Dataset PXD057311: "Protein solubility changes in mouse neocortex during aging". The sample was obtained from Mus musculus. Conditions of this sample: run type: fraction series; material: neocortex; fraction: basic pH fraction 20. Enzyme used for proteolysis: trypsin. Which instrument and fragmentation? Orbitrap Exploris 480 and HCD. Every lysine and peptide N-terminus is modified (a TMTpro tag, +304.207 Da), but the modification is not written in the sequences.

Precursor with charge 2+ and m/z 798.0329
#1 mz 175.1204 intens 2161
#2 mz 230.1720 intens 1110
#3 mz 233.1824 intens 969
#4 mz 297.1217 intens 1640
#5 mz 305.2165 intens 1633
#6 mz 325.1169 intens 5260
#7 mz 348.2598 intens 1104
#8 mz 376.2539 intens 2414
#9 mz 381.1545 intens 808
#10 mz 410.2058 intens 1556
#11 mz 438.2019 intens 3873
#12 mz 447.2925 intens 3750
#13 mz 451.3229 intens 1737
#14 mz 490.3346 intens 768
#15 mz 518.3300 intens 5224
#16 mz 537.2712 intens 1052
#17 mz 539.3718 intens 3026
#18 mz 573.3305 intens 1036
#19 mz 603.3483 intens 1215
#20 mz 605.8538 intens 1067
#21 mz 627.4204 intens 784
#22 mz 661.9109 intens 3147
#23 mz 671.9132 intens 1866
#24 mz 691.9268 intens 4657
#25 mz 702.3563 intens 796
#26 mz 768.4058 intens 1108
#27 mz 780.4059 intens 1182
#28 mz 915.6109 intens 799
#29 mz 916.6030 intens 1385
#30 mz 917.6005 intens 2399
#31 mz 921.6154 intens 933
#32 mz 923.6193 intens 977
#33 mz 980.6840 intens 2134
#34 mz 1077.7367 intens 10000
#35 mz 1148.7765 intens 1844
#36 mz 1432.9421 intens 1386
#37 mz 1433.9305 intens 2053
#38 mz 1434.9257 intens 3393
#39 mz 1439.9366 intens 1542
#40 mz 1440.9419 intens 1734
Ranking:
1) AAAPPKK (95%)
Chemical formula: C55[13C]21H130N12[15N]6O17
Theoretical neutral mass: 1594.0388 Da
Precursor mass error: +7.8 ppm
Intensity explained: 40%
Bonds covered: 5 of 6
Observed mass: 1594.051 Da
Labelled peaks:
m/z 1077.74: y4
m/z 518.33: b3
m/z 447.29: b2
m/z 539.37: y4^2
m/z 376.25: b1
m/z 980.68: y3
m/z 1148.78: y5
m/z 451.32: y1
m/z 305.22: tag ion
m/z 348.26: a1
m/z 627.42: int(PPK)
m/z 490.33: a3